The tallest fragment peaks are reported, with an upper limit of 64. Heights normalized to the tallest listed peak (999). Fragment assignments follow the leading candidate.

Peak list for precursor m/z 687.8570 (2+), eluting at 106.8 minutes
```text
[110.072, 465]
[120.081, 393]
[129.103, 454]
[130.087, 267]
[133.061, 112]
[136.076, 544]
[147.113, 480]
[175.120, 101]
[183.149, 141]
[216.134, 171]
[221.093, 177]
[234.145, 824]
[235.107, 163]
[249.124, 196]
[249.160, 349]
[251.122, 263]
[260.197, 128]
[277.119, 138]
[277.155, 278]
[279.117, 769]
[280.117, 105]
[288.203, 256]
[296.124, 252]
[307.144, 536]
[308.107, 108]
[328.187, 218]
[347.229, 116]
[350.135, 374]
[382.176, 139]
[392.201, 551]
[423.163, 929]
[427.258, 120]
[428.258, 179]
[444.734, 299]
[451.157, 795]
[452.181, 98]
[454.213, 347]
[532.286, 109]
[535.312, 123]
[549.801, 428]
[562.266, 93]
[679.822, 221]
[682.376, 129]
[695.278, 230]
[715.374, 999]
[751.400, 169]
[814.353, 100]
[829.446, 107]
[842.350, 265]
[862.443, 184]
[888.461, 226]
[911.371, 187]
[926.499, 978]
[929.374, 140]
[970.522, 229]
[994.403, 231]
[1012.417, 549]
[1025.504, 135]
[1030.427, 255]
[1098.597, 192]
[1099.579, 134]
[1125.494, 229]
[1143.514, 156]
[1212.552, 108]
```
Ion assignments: y1 at 147.113 | y7 at 751.400 | y8 at 888.461 | y8 2+ at 444.734 | y10 at 1098.597 | y10 2+ at 549.801 | b2 at 277.119 | y1-H2O at 129.103 | y1-NH3 at 130.087 | a2 at 249.124 | H immonium at 110.072 | F immonium at 120.081
Assignment: FEPIHFVASAEK
ID confidence: 90%
Modifications: none
Formula: C65H95N15O18
Theoretical neutral mass: 1373.6980 Da
Bonds covered: 4 of 11
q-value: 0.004
Measured neutral mass: 1373.699 Da

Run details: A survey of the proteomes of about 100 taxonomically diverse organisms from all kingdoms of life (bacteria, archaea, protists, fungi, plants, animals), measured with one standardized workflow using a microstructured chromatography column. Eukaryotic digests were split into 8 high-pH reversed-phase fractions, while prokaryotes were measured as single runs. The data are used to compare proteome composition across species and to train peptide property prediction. Sample details: organism: Gallus gallus; fraction: high-pH fraction 7. Peptides were generated by digestion with trypsin. Instrument: Q Exactive, HCD.